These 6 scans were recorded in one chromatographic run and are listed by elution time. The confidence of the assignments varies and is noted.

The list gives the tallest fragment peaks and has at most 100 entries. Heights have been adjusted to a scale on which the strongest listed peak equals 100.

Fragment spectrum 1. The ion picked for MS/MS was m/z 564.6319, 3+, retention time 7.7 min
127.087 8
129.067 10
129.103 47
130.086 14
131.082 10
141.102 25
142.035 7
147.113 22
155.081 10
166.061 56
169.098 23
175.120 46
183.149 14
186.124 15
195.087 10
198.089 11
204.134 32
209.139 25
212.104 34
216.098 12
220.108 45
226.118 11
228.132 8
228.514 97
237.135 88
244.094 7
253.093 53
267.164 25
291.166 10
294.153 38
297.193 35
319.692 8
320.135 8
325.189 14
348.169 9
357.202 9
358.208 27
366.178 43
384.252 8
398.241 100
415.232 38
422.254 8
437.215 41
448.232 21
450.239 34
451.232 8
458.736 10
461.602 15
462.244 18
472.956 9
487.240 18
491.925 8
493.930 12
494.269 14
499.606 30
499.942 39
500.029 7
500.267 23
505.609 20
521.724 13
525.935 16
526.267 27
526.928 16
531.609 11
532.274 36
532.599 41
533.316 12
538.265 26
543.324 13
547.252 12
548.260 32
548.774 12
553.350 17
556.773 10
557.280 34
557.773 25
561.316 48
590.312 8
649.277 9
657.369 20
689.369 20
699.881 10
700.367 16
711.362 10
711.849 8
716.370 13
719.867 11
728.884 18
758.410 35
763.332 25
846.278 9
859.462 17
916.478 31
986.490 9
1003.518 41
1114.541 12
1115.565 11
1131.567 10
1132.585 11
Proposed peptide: VHGPGIQSGTTNK[Carbamidomethyl]PNK 0.70
Fragment matches: 129.103 = y1-H2O, 130.086 = y1-NH3, 131.082 = y2²⁺, 147.113 = y1, 209.139 = a2, 212.104 = internal GPG, 237.135 = b2, 294.153 = b3, 325.189 = internal GPGI, 358.208 = y3, 448.232 = b5, 450.239 = y8-NH3²⁺, 458.736 = b10-H2O²⁺, 531.609 = y15³⁺, 533.316 = a6, 543.324 = y4, 557.280 = y10-H2O²⁺, 557.773 = y10-NH3²⁺, 561.316 = b6, 657.369 = y5, 689.369 = b7, 699.881 = y13²⁺, 716.370 = b14²⁺, 719.867 = y14-NH3²⁺, 758.410 = y6, 859.462 = y7, 916.478 = y8, 986.490 = y9-NH3, 1003.518 = y9, 1114.541 = y10-NH3, 1131.567 = y10

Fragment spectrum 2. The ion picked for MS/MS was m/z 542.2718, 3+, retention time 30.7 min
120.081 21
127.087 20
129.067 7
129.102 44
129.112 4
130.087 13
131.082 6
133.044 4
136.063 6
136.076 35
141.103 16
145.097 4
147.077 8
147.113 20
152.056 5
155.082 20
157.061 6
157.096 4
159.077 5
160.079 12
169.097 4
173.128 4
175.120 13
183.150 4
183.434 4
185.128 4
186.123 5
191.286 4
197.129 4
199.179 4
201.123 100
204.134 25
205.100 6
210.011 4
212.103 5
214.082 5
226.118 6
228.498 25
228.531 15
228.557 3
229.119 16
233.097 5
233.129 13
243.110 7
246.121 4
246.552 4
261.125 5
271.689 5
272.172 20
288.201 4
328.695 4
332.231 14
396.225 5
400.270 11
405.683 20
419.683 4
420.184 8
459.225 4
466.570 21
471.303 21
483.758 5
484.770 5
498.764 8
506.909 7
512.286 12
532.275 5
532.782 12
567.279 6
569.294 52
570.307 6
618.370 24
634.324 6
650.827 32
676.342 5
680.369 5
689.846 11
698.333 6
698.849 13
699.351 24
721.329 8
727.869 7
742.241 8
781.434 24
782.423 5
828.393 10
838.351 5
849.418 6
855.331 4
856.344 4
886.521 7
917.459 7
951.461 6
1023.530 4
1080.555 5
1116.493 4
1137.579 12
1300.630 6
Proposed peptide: DLEEDHAC[Carbamidomethyl]IPIK[Carbamidomethyl]K 0.75
Fragment matches: 129.102 = y1-H2O, 130.087 = y1-NH3, 133.044 = imm C(cam), 147.113 = y1, 201.123 = a2, 229.119 = b2, 271.689 = y4²⁺, 332.231 = y2, 512.286 = y8²⁺, 634.324 = y10²⁺, 689.846 = y11-H2O²⁺, 698.849 = y11²⁺, 886.521 = y7

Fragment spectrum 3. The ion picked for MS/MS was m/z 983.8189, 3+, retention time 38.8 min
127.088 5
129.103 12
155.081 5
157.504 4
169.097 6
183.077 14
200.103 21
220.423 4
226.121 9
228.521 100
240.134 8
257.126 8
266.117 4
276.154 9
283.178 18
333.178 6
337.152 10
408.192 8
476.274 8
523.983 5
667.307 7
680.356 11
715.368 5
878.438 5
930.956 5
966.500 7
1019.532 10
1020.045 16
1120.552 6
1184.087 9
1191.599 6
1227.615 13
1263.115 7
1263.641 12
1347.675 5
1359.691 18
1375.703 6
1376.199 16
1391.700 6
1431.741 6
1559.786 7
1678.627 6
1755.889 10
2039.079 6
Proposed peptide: AQGPAASAEEPK[Carbamidomethyl]PVEAPAANSDQTVTVKE 0.35
Fragment matches: 183.077 = b2-NH3, 200.103 = b2, 226.121 = internal GPA, 240.134 = internal PAA, 257.126 = b3, 276.154 = y2, 337.152 = b4-NH3, 408.192 = b5-NH3, 476.274 = y4, 878.438 = y17²⁺, 1019.532 = y19²⁺, 1120.552 = y10, 1184.087 = y22²⁺, 1191.599 = y11, 1227.615 = y23²⁺, 1263.115 = y24²⁺, 1359.691 = y13, 1375.703 = y27²⁺, 1376.199 = y27²⁺+i, 1755.889 = y17

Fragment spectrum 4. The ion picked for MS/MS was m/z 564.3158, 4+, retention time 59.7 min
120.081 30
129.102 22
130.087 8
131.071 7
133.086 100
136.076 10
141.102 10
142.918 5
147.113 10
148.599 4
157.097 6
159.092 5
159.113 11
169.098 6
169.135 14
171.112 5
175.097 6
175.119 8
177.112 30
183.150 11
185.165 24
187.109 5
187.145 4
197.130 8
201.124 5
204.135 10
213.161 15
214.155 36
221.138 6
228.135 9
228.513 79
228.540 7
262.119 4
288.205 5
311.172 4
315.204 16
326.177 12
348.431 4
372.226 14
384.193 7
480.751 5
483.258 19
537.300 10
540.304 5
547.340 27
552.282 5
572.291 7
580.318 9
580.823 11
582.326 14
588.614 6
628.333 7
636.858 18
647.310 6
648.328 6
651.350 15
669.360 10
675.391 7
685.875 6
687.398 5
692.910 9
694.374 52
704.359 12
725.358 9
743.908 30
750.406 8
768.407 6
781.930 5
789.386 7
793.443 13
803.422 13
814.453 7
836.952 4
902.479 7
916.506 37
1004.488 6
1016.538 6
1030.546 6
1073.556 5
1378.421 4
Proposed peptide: VPTANVSVVDLTC[Carbamidomethyl]RLEK[Carbamidomethyl]PAK 0.25; or VPTANVSVVDLTC[Carbamidomethyl]RLE[Carbamidomethyl]KPAK 0.10
These differ only in where the modification sits.
Fragment matches for the first candidate: 129.102 = y1-H2O, 130.087 = y1-NH3, 147.113 = y1, 169.135 = a2, 197.130 = b2, 201.124 = y2-NH3, 315.204 = y3, 483.258 = b5, 580.318 = y9²⁺, 580.823 = y9²⁺+i, 582.326 = b6, 636.858 = y10²⁺, 651.350 = b7-H2O, 669.360 = b7, 694.374 = y11²⁺, 743.908 = y12²⁺, 793.443 = y13²⁺, 836.952 = y14²⁺

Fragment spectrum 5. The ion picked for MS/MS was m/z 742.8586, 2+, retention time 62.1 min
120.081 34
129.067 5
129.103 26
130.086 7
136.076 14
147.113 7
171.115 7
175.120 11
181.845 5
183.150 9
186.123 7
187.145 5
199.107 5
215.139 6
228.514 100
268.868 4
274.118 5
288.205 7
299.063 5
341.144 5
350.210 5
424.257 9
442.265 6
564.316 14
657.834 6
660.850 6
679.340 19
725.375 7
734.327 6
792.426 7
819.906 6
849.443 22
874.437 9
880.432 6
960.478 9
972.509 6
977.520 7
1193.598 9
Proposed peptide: GSFSEQGIN[Deamidated]EFLR 0.99
Modifications: deamidation on N9; Formula: C65H97N17O23; Bonds covered: 8 of 12; Residues whose order the peaks leave open: G1-F3, S4-E5, E10-F11
Fragment matches: 120.081 = imm F, 175.120 = y1, 274.118 = b3-H2O, 288.205 = y2, 564.316 = y4, 679.340 = y5, 734.327 = precursor-NH3²⁺, 792.426 = y6, 849.443 = y7, 960.478 = y8-NH3, 977.520 = y8, 1193.598 = y10

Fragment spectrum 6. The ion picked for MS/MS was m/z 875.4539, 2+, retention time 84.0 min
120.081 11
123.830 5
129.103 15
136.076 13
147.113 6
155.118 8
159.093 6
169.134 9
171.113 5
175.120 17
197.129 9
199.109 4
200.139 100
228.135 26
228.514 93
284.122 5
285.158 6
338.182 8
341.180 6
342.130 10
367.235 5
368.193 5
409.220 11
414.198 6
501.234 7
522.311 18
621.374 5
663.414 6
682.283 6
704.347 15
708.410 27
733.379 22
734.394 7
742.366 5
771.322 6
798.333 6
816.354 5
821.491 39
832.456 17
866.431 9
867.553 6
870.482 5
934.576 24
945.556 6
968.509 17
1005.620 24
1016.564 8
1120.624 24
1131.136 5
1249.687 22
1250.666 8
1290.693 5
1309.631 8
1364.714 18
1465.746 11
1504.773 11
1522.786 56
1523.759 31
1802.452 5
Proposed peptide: [Carbamidomethyl]-GLGTDEDAIISVLAYR 0.65
Fragment matches: 136.076 = imm Y, 171.113 = internal LG, 175.120 = y1, 200.139 = a2, 228.135 = b2, 285.158 = b3, 338.182 = y2, 368.193 = b4-H2O, 409.220 = y3, 501.234 = b5, 522.311 = y4, 621.374 = y5, 708.410 = y6, 733.379 = y13²⁺, 798.333 = b8-H2O, 821.491 = y7, 934.576 = y8, 1005.620 = y9, 1120.624 = y10, 1249.687 = y11, 1364.714 = y12, 1465.746 = y13, 1504.773 = y14-H2O, 1522.786 = y14

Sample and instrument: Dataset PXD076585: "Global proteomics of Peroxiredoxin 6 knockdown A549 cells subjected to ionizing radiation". The biological material was derived from Homo sapiens. The study asks which proteome changes make Peroxiredoxin 6 (PRDX6) knockdown A549 lung cancer cells more sensitive to ionizing-radiation-induced cell death. Cells were given PRDX6 knockdown, 4 Gy ionizing radiation, or both, and profiled by global proteomics. Sample details: strain: A549; material: cells. Proteolysis: trypsin. Instrument = Orbitrap Exploris 480; fragmentation = HCD.